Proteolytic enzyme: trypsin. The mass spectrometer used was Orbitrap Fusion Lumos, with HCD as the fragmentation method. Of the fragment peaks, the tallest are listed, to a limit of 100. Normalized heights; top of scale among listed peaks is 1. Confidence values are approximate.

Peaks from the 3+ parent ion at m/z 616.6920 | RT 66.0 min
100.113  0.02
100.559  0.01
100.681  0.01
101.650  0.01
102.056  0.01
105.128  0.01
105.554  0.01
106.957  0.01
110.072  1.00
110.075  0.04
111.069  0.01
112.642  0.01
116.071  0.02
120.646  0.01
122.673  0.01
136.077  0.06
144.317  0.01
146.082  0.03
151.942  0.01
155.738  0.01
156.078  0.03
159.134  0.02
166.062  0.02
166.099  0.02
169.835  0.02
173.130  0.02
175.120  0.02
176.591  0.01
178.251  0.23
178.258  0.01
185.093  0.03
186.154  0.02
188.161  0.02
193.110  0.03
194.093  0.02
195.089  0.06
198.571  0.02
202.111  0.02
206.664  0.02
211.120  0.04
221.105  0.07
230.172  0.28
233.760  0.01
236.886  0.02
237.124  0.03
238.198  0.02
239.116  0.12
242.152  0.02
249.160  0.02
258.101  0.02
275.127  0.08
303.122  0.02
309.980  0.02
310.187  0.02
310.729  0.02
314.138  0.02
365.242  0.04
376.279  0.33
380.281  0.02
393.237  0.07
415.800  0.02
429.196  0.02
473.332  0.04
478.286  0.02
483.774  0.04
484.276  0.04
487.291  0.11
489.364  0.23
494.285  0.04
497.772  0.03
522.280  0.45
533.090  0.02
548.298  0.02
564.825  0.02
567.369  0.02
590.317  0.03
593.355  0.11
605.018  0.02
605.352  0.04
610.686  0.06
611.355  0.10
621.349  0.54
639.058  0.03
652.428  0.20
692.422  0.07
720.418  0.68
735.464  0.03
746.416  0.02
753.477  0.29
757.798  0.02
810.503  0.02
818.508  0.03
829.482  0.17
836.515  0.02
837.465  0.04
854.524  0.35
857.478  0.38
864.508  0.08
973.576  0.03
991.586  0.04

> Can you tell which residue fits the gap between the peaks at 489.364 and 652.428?
The gap equals 163.064 and corresponds to tyrosine (Y), which has a residue mass of 163.063.

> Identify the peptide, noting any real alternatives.
(tmt)-YEVVHHTTYLK(tmt), probability 99%

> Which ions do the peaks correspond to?
376.279 y1; 489.364 y2; 652.428 y3; 753.477 y4; 854.524 y5; 991.586 y6; 564.825 y7++; 393.237 b1; 522.280 b2; 621.349 b3; 720.418 b4; 857.478 b5; 497.772 b6++; 548.298 b7++; 735.464 y4-H2O; 836.515 y5-H2O; 973.576 y6-H2O; 487.291 y6-H2O++; 605.352 y8-H2O++; 365.242 a1; 494.285 a2; 593.355 a3; 692.422 a4; 829.482 a5; 610.686 prec-H2O+++; 211.120 HT-CO internal; 221.105 HT-H2O internal; 239.116 HT internal; 275.127 HH internal; 102.056 immonium E; 110.072 immonium H; 136.077 immonium Y; 230.172 whole tag

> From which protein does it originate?
4Fe-4S ferredoxin-type domain-containing protein (Dhaf_4528, B8FWN1), residues 549 to 559.

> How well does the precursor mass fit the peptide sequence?
The calculated value is m/z 616.6855, and the resulting error is +10.5 ppm.